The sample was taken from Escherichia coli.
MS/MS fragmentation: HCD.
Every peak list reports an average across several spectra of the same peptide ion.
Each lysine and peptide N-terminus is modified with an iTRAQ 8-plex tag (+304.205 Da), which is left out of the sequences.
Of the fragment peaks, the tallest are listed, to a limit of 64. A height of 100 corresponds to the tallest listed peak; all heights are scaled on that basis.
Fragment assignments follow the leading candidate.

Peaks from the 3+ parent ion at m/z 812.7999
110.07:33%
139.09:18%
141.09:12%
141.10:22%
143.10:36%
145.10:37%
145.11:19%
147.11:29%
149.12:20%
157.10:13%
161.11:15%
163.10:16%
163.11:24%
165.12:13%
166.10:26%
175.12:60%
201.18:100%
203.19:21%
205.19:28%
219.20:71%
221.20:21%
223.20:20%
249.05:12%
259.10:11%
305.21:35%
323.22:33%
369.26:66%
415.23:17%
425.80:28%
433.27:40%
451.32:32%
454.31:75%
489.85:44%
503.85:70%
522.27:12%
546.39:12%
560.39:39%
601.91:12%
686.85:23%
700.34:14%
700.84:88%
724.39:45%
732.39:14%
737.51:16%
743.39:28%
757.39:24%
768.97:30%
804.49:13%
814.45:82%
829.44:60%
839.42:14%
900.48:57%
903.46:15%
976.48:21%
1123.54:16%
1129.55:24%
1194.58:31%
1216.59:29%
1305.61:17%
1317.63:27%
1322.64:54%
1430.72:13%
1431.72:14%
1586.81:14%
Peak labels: y1 +R 175.12, y7 732.39, y8 +P 829.44, y8(2+) 415.23, y9 +A 900.48, y12 +GGD 1129.55, y13 +S 1216.59, y14 +T 1317.63, y15 +L 1430.72, y17 +GV 1586.81, b1 +K 737.51, b1(2+) 369.26, b2(2+) +I 425.80, b3(2+) +G 454.31, b4(2+) +V 503.85, b5(2+) +L 560.39, b10(2+) 768.97, b11(2+) +A 804.49, b6-18(2+) 601.91, whole tag 305.21, y15 M+1 1431.72
Sequence: KIGVLTSGGDAPGMNAAIR
Probability correct: 99%
Mods: only the fixed ones; Chemical formula: C91[13C]14H182N30[15N]2O31S; Matched intensity: 36%; Cleavages seen: 11 of 18; Protein: ATP-dependent 6-phosphofructokinase isozyme 1 (pfkA, P0A796); Taxon: Escherichia coli